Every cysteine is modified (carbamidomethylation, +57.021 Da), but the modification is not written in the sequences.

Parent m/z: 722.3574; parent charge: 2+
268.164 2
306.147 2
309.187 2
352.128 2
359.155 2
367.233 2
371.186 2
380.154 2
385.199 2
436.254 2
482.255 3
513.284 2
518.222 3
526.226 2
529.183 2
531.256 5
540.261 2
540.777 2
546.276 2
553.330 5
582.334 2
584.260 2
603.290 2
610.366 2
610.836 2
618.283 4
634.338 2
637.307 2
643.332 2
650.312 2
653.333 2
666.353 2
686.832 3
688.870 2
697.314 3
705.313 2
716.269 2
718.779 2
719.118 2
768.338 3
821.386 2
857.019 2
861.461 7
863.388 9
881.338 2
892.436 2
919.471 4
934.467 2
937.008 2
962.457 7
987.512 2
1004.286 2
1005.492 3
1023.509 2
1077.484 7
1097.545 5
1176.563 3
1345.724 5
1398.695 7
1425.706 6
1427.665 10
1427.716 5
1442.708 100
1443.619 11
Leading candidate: PGLVDVGTSSPGSDR
Certainty: good, 90%
Not ruled out: none close
Modifications: none
Molecular formula: C59H98N18O24
Precursor error: +0.1 ppm
Bonds covered: 7 of 14
Precursor neutral mass: 1442.700 Da
Termini: one end was not made by the enzyme
Residues the ladder does not order: P1-L3, G7-T8, P11-R15
Peak identities: 863.388 y9, 1077.484 y11, 962.457 y10, 531.256 y5, 618.283 y6, 1176.563 y12, 482.255 b5, 367.233 b4, 268.164 b3, 705.313 y7

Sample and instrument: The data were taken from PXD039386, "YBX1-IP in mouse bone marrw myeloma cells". Sample: Mus musculus. Experimental condition: material: bone marrow myeloma cells; treatment: immunoprecipitation with anti-YBX1 antibody; extract: YBX1 immunoprecipitate, in-gel trypsin digest. Digestion was done with trypsin. Acquisition: CID on Q Exactive HF.